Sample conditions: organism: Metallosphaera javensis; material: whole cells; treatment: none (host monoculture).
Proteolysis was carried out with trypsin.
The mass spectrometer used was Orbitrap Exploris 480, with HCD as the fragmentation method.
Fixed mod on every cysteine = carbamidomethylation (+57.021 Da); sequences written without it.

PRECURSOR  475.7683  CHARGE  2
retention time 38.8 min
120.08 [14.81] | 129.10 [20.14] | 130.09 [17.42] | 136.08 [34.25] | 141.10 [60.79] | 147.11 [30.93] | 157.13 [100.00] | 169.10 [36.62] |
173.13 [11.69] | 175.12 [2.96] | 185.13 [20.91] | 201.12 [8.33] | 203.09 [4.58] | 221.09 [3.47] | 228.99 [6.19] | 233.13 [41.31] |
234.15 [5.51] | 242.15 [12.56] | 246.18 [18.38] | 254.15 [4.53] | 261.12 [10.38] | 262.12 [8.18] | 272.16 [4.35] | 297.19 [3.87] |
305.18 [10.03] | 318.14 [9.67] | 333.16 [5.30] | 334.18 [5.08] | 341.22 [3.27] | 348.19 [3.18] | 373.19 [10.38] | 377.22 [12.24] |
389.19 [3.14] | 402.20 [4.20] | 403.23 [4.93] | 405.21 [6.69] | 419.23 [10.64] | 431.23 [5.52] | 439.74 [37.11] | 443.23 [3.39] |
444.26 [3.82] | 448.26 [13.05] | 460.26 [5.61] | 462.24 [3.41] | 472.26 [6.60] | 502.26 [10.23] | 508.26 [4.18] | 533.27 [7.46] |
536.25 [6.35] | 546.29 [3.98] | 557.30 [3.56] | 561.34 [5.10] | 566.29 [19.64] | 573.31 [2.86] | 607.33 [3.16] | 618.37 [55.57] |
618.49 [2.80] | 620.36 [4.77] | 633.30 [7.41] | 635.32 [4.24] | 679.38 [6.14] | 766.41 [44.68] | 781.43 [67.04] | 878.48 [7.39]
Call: AISLFNASK, very strong
Modified residues: none
Elemental formula: C43H71N11O13
Bonds covered: 7 of 8
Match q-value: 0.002
Measured neutral mass: 949.522 Da
Specificity: one end was not made by the enzyme
Peak identities:
120.08 [14.81] [immonium F] | 129.10 [20.14] [y1-H2O] | 130.09 [17.42] [y1-NH3] | 136.08 [34.25] [?] | 141.10 [60.79] [?] | 147.11 [30.93] [y1] | 157.13 [100.00] [a2] | 169.10 [36.62] [?] |
173.13 [11.69] [?] | 175.12 [2.96] [?] | 185.13 [20.91] [b2] | 201.12 [8.33] [?] | 203.09 [4.58] [?] | 221.09 [3.47] [?] | 228.99 [6.19] [?] | 233.13 [41.31] [?] |
234.15 [5.51] [y2] | 242.15 [12.56] [?] | 246.18 [18.38] [?] | 254.15 [4.53] [b3-H2O] | 261.12 [10.38] [?] | 262.12 [8.18] [?] | 272.16 [4.35] [b3] | 297.19 [3.87] [?] |
305.18 [10.03] [y3] | 318.14 [9.67] [?] | 333.16 [5.30] [int FNA] | 334.18 [5.08] [?] | 341.22 [3.27] [?] | 348.19 [3.18] [int SLF] | 373.19 [10.38] [?] | 377.22 [12.24] [?] |
389.19 [3.14] [?] | 402.20 [4.20] [y4-NH3] | 403.23 [4.93] [?] | 405.21 [6.69] [?] | 419.23 [10.64] [y4] | 431.23 [5.52] [?] | 439.74 [37.11] [?] | 443.23 [3.39] [?] |
444.26 [3.82] [?] | 448.26 [13.05] [?] | 460.26 [5.61] [?] | 462.24 [3.41] [int SLFN] | 472.26 [6.60] [?] | 502.26 [10.23] [?] | 508.26 [4.18] [?] | 533.27 [7.46] [?] |
536.25 [6.35] [?] | 546.29 [3.98] [?] | 557.30 [3.56] [?] | 561.34 [5.10] [?] | 566.29 [19.64] [y5] | 573.31 [2.86] [?] | 607.33 [3.16] [?] | 618.37 [55.57] [?] |
618.49 [2.80] [?] | 620.36 [4.77] [?] | 633.30 [7.41] [?] | 635.32 [4.24] [?] | 679.38 [6.14] [y6] | 766.41 [44.68] [y7] | 781.43 [67.04] [?] | 878.48 [7.39] [?]
Further peaks fit a co-eluting peptide: APYGLAMVK (2+, m/z 475.26): 169.10 is b2; 246.18 is y2; 377.22 is y3; 389.19 is b4; 448.26 is y4; 502.26 is b5; 561.34 is y5; 573.31 is b6; 618.37 is y6; 781.43 is y7; 878.48 is y8